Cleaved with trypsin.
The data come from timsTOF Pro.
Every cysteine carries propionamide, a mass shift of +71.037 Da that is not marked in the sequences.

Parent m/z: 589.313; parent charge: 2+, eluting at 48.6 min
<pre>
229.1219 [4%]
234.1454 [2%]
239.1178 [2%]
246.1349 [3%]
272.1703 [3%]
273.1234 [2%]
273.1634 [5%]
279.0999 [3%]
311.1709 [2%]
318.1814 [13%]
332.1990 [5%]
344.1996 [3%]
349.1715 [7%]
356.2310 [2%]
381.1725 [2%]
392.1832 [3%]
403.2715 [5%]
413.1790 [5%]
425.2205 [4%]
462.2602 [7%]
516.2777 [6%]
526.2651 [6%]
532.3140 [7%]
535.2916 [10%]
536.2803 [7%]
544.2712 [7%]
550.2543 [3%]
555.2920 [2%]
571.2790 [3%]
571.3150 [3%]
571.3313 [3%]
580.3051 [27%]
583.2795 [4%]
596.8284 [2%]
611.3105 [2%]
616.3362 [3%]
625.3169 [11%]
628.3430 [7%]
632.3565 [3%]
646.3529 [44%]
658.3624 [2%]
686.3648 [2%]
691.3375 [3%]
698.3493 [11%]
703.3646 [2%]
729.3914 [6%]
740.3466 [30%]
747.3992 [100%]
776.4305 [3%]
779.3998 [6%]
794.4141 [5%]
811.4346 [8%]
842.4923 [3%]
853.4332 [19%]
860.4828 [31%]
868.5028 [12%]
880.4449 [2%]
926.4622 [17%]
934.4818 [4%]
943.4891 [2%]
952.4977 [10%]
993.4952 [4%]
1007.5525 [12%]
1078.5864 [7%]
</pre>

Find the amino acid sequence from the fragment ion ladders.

Charge 2+ and m/z 589.313 put the neutral mass of the precursor at 1176.611 Da.

y fragments, read from the C-terminus, starting with one water and one proton (19.018):
y2 234.1454: +215.1276 = possibly K + S
y3 349.1715: +115.0261 = D
y4 462.2602: +113.0887 = L/I
y5 625.3169: +163.0567 = Y
y6 740.3466: +115.0297 = D
y7 853.4332: +113.0866 = L/I
y8 952.4977: +99.0645 = V
Gap from the last y ion to MH+: 225.12 = possibly P + Q

That gives {225.12}VLDYLD{215.1276}; these steps do not settle the rest. L stands for leucine or isoleucine, which have the same mass.

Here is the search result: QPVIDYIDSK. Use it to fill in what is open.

The gap of 225.12 is QP, calculated 225.111.
The gap of 215.1276 is SK, calculated 215.127.
The whole peptide comes to 1176.603 Da, against 1176.611 measured.

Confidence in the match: confident
Assigned peaks:
ion	m/z
y(2)+	234.1454
y(3)+	349.1715
IDY internal	392.1832
y(4)+	462.2602
y(9)-H2O++	516.2777
b(5)-H2O+	535.2916
precursor-H2O++	580.3051
y(5)+	625.3169
b(6)-H2O+	698.3493
y(6)+	740.3466
b(7)-H2O+	811.4346
y(7)+	853.4332
b(8)-H2O+	926.4622
y(8)-H2O+	934.4818
y(8)+	952.4977